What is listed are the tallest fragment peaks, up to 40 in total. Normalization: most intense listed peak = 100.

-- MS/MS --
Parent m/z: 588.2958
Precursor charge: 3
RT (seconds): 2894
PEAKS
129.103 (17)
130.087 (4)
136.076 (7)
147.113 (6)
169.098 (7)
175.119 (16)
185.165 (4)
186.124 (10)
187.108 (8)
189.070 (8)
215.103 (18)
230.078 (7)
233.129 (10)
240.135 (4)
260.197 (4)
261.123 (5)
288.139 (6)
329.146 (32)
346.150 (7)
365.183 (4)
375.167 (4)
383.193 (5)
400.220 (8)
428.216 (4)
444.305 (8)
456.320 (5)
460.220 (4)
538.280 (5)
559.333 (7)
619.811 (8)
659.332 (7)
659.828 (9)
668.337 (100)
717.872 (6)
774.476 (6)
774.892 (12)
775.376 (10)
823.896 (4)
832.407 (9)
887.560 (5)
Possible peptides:
#1 VDNVPYNSSIDDLRR - near certain, 99%
PTMs: none
Formula: C74H119N23O27
Calculated mass: 1761.8646 Da
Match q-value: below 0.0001
Protein: Splicing factor, arginine/serine-rich 2 (SC-35), isoform CRA_a (Esi_0164_0021, D7FM62)
Position in protein: 31-45
Taxon: Ectocarpus siliculosus
Stretches of unproven order: N7-D11, L13-R14
Labelled peaks: y1 = 175.119, y3 = 444.305, y4 = 559.333, y9++ = 538.280, y10++ = 619.811, y11++ = 668.337, y12++ = 717.872, y13++ = 774.892, y14++ = 832.407, b2 = 215.103, b3 = 329.146, b4 = 428.216, y11-H2O++ = 659.332, y11-NH3++ = 659.828, y14-NH3++ = 823.896, a2 = 187.108, a4 = 400.220, internal DN = 230.078, internal PY-CO = 233.129, internal PY = 261.123, internal PYN = 375.167, imm Y = 136.076

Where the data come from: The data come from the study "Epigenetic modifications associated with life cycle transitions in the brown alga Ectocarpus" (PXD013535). Source organism: Ectocarpus siliculosus. The sample: strain: Ec32; material: histones from isolated nuclei; extract: acid-extracted histones, SDS-PAGE gel band, protease digest. Protein digestion was performed with trypsin. Acquisition details: instrument Q Exactive HF-X, fragmentation HCD.